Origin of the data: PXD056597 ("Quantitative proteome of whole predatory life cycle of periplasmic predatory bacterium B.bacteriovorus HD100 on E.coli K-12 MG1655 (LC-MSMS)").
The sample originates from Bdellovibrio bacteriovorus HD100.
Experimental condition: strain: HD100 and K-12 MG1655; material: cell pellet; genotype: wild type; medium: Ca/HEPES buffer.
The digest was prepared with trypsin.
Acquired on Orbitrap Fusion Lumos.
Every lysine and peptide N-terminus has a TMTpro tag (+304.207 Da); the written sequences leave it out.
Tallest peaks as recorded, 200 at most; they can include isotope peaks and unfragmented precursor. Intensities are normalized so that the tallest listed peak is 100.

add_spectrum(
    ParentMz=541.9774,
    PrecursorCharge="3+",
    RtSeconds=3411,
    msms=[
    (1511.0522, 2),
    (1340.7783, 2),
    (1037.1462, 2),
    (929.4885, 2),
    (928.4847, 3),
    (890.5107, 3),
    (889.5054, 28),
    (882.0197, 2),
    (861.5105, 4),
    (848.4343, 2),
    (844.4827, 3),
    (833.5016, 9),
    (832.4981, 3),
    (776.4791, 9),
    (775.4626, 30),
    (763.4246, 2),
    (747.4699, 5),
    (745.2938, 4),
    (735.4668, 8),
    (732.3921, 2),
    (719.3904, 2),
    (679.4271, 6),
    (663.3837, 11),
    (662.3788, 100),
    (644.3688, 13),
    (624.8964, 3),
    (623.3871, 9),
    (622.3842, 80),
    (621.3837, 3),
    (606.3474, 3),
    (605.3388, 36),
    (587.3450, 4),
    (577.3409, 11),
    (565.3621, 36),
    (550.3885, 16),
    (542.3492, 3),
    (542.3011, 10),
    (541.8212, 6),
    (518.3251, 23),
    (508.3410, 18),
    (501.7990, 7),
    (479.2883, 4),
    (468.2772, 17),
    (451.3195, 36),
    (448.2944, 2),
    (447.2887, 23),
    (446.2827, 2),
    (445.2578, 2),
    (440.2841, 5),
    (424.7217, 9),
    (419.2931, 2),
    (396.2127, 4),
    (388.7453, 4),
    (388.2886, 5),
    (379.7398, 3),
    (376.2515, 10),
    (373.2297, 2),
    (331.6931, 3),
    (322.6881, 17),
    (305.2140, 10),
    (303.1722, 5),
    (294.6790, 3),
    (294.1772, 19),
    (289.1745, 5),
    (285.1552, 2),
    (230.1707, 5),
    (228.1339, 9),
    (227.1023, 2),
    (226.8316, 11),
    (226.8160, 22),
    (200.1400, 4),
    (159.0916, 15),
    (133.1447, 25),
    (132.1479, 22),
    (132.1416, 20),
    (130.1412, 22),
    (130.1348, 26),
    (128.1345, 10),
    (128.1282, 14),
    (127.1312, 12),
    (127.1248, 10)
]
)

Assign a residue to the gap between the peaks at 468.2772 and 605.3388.
They sit 137.0616 apart, and that matches histidine (H) (residue mass 137.0589).

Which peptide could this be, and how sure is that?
{"YHWGPEVK": 0.99}

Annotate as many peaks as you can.
451.3195 = y1, 605.3388 = b2, 130.1348 = tag reporter, 133.1447 = tag reporter, 132.1479 = tag reporter, 130.1412 = tag reporter, 132.1416 = tag reporter, 468.2772 = b1, 550.3885 = y2, 159.0916 = immonium W, 128.1282 = tag reporter, 127.1312 = tag reporter, 577.3409 = a2, 128.1345 = tag reporter, 127.1248 = tag reporter, 305.2140 = tag ion, 776.4791 = y4, 833.5016 = y5, 424.7217 = b4++, 679.4271 = y3, 440.2841 = a1, 303.1722 = b2++, 396.2127 = b3++, 388.7453 = y4++, 606.3474 = b2 isotope, 379.7398 = y4-H2O++, 763.4246 = a3, 848.4343 = b4
Probable second peptide in the scan: AAASGLNLGGGK [z=3] - 447.2887 = b2, 508.3410 = y2, 518.3251 = b3, 565.3621 = y3, 622.3842 = y4, 662.3788 = b5, 735.4668 = y5, 775.4626 = b6, 889.5054 = b7